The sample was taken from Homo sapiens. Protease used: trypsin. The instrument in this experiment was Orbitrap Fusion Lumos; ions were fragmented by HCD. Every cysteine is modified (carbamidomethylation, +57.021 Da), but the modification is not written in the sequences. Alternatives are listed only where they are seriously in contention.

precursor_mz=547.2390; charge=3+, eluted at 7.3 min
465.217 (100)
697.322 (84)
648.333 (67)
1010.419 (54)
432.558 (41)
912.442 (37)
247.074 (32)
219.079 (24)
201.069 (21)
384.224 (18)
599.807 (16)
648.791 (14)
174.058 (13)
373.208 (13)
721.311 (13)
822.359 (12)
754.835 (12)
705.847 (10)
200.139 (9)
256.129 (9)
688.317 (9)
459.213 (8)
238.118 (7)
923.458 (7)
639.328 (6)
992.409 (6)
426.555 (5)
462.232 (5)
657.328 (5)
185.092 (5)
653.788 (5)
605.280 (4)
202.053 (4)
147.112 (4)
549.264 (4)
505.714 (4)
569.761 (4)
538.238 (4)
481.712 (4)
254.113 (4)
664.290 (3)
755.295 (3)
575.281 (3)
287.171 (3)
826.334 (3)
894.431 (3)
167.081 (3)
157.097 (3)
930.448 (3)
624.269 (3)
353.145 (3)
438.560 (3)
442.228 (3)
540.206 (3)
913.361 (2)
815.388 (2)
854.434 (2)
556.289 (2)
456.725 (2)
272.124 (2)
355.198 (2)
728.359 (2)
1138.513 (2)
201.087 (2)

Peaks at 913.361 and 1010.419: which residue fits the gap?
The observed gap, 97.058, agrees with the residue mass of proline (P), 97.053.

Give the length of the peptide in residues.
15 residues long.

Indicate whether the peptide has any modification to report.
Yes, the peptide has phosphorylation on S12.

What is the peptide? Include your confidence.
{"MDPSAKPSASQS[+79.9663]PEK": "high"}

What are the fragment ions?
147.112 = y1, 157.097 = internal-PS-CO, 167.081 = internal-PS-H2O, 185.092 = internal-PS, 200.139 = internal-AK, 219.079 = a2, 238.118 = internal-PSA-H2O, 247.074 = b2, 256.129 = internal-PSA, 287.171 = internal-SAK, 355.198 = y3-H2O, 373.208 = y3, 384.224 = internal-PSAK, 442.228 = y4-H3PO4, 456.725 = y9-H3PO4++, 465.217 = y13+++, 505.714 = y9++, 540.206 = y4, 556.289 = y11-H3PO4++, 569.761 = y10++, 599.807 = y12-H3PO4++, 605.280 = y11++, 648.333 = y13-H3PO4++, 648.791 = y12++, 688.317 = y13-H2O++, 697.322 = y13++, 705.847 = y14-H3PO4++, 728.359 = y7-H3PO4, 754.835 = y14++, 755.295 = y6, 815.388 = y8-H3PO4, 826.334 = y7, 912.442 = y9-H3PO4, 913.361 = y8, 992.409 = y9-H2O, 1010.419 = y9, 1138.513 = y10